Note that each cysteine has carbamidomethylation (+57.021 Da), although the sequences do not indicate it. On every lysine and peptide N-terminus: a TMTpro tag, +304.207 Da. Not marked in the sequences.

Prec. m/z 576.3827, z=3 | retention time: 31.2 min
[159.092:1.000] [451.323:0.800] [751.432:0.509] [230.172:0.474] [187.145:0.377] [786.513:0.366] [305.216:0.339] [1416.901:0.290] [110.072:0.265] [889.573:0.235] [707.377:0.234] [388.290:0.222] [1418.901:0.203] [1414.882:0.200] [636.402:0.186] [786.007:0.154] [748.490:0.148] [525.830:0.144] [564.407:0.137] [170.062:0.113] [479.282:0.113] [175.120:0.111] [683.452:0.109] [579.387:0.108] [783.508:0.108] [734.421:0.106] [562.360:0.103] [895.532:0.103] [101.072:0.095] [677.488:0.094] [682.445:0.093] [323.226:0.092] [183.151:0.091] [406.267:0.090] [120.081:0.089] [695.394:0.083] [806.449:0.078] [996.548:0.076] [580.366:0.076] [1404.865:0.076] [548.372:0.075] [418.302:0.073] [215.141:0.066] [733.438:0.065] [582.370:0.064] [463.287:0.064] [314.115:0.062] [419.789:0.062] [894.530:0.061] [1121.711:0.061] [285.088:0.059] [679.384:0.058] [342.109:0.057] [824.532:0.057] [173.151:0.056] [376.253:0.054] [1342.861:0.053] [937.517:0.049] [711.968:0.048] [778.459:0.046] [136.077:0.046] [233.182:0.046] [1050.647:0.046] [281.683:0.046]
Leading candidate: TKPDILK
Reliability: 0.99
Monoisotopic mass: 1726.1174 Da | Error: +5.1 ppm | Intensity explained: 21% | Backbone bonds with an ion: 5 of 6 | Protein: Protein zyg-11 homolog B (Zyg11b, Q3UFS0) | Species: Mus musculus | Neutral mass: 1726.126 Da | Residues whose order the peaks leave open: P3-D4
Assigned peaks:
451.323 y1
564.407 y2
677.488 y3
889.573 y5
406.267 b1
419.789 b2++
1050.647 b4
525.830 b4++
582.370 b5++
305.216 whole tag

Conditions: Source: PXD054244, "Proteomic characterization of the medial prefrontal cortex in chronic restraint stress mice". The sample derives from Mus musculus. Conditions of this sample: material: medial prefrontal cortex. Proteolysis: trypsin. Tandem mass spectra were obtained on Orbitrap Fusion Lumos.